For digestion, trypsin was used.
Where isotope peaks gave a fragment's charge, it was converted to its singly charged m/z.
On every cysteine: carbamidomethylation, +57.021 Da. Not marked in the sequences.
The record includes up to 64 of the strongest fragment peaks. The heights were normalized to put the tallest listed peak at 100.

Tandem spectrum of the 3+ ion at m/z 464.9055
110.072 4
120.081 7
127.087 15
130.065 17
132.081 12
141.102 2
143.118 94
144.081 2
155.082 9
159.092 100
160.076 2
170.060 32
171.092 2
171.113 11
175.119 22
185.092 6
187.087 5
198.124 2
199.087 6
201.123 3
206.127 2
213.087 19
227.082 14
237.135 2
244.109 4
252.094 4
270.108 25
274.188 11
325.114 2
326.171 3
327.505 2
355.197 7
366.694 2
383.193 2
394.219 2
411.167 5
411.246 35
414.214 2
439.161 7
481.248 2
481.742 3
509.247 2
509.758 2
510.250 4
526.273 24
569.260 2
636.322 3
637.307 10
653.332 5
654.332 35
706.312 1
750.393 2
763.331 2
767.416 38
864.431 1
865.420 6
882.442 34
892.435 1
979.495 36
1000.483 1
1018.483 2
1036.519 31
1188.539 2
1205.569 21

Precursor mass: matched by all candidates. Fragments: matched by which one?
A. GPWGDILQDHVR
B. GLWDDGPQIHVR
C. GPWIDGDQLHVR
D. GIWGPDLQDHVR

GIWGPDLQDHVR (D). Matching the b and y ions to the spectrum gives 8 for A, 6 for B, 6 for C and 12 for D.

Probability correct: 99%
Peak assignments: 110.072 -> immonium H, 127.087 -> int(GP-28), 143.118 -> a2, 155.082 -> int(GP), 159.092 -> immonium W, 171.113 -> b2, 175.119 -> y1, 185.092 -> int(PD-28), 206.127 -> y3^2+, 213.087 -> int(PD), 237.135 -> int(HV), 244.109 -> int(WG), 270.108 -> int(GPD), 274.188 -> y2, 326.171 -> int(PDL), 383.193 -> int(GPDL), 394.219 -> y3-17, 411.246 -> y3, 414.214 -> b4, 481.248 -> y8-18^2+, 481.742 -> y8-17^2+, 509.247 -> y4-17, 509.758 -> y9-18^2+, 510.250 -> y9-17^2+, 526.273 -> y4, 569.260 -> int(PDLQD), 636.322 -> y5-18, 637.307 -> y5-17, 654.332 -> y5, 706.312 -> int(PDLQDH), 750.393 -> y6-17, 767.416 -> y6, 864.431 -> y7-18, 865.420 -> y7-17, 882.442 -> y7, 979.495 -> y8, 1036.519 -> y9, 1205.569 -> y10-17